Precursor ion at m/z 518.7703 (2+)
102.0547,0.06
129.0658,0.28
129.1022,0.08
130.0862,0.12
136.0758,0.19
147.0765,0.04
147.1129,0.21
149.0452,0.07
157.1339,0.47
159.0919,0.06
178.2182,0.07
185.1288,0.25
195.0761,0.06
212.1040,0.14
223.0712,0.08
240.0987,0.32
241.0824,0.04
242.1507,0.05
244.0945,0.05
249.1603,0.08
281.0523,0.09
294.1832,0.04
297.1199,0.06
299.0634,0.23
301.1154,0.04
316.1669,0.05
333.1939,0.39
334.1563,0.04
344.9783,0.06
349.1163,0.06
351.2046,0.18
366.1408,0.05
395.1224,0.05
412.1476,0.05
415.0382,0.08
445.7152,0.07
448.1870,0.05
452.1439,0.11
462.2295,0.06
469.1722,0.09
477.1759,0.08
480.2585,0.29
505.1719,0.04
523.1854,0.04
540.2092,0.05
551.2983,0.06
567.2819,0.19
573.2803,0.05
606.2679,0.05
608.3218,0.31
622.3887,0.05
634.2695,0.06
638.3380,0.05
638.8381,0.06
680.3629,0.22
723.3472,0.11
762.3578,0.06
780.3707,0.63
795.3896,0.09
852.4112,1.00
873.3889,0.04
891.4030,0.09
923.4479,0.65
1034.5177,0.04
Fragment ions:
- 102.0547: Imm-E
- 129.1022: y1-H2O
- 130.0862: y1-NH3
- 147.1129: y1
- 157.1339: a2
- 185.1288: b2
- 242.1507: b3
- 244.0945: internal AGD
- 294.1832: y2
- 333.1939: y3-H2O
- 351.2046: y3
- 462.2295: y9++
- 567.2819: y5
- 680.3629: y6
- 795.3896: y7
- 852.4112: y8
- 923.4479: y9
Assignment: LAGDLSEGFK
Reliability: 99%
Modifications: none | Calculated mass: 1035.5237 Da | Error: +2.3 ppm | Share of listed intensity explained: 46% | Precursor neutral mass: 1035.526 Da | Cleavage: one end was not made by the enzyme

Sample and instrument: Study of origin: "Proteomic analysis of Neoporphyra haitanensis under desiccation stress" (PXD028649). Species sampled: Pyropia haitanensis. Digest: trypsin. Fragmentation was carried out by HCD, with Orbitrap Fusion Lumos as the instrument.